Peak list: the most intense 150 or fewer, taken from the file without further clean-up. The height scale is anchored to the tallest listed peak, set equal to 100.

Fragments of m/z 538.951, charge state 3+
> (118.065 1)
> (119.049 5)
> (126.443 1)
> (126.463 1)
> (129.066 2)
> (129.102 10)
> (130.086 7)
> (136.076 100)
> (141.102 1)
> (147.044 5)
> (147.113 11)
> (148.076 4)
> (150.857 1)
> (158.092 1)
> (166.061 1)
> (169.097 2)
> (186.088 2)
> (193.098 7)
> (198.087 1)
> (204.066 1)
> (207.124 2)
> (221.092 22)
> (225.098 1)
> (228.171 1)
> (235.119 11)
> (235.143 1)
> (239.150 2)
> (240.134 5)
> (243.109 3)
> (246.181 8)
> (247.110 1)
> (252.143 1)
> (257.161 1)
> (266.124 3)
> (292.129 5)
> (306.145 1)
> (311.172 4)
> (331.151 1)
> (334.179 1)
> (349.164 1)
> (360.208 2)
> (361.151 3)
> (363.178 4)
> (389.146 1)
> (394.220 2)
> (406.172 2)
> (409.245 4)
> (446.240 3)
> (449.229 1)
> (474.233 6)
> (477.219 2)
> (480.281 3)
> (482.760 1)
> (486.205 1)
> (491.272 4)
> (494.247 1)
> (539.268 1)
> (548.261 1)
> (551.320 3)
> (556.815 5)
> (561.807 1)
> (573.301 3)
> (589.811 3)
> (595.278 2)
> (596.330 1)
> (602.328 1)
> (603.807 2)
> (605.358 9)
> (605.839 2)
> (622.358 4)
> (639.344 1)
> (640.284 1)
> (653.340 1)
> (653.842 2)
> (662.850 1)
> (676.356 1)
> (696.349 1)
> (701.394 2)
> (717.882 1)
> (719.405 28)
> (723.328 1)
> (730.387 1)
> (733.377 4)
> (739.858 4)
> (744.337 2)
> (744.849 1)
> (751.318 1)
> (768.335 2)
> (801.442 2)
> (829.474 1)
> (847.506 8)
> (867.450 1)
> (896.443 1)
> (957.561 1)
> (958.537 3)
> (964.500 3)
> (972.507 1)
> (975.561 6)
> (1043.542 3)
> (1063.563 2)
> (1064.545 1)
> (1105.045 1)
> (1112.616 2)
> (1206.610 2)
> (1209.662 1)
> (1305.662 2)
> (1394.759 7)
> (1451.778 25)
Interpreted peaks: 129.066 = internal GA, 129.102 = y1-H2O, 130.086 = y1-NH3, 136.076 = immonium Y, 141.102 = internal PA-CO, 147.113 = y1, 158.092 = internal AN-CO, 169.097 = internal PA, 186.088 = internal AN, 193.098 = a2, 207.124 = internal PH-CO, 221.092 = b2, 228.171 = y2-H2O, 235.119 = internal PH, 240.134 = internal PAA, 243.109 = internal GAN, 246.181 = y2, 257.161 = internal QK, 266.124 = internal HQ, 292.129 = b3, 306.145 = internal AAY, 311.172 = internal PAAA, 334.179 = internal AYV, 349.164 = internal NPH, 360.208 = y7(2+), 363.178 = internal PHQ, 389.146 = b4-NH3, 394.220 = internal HQK, 406.172 = b4, 409.245 = y3, 474.233 = internal PAAAY, 477.219 = internal NPHQ, 480.281 = y4, 486.205 = b5-NH3, 491.272 = internal PHQK, 551.320 = y5, 556.815 = y10(2+), 573.301 = internal PAAAYV, 603.807 = b12(2+), 622.358 = y6, 640.284 = b6, 653.842 = y12-NH3(2+), 717.882 = y14-NH3(2+), 719.405 = y7, 751.318 = b7-NH3, 768.335 = b7, 847.506 = y8, 896.443 = b8, 958.537 = y9-NH3, 975.561 = y9, 1112.616 = y10, 1206.610 = b12, 1209.662 = y11, 1394.759 = y13, 1451.778 = y14
Sequences that fit:
  YGANPHQKPAAAYVK - confident
Intensity explained: 80%
Bonds covered: 14 of 14
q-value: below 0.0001
Species: Sordaria macrospora
Neutral mass: 1613.831 Da

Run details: Species of origin: Sordaria macrospora. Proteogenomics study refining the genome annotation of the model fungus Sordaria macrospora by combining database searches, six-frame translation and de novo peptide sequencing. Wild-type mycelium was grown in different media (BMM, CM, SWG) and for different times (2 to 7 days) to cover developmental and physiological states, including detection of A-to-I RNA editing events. Sample details: strain: R19027 (wild type); genotype: wild type; genome: PRJNA391581; material: mycelium; time: 7 days; medium: BMM liquid medium; method: trypsin digestion, pH 8. The peptides result from digestion with trypsin.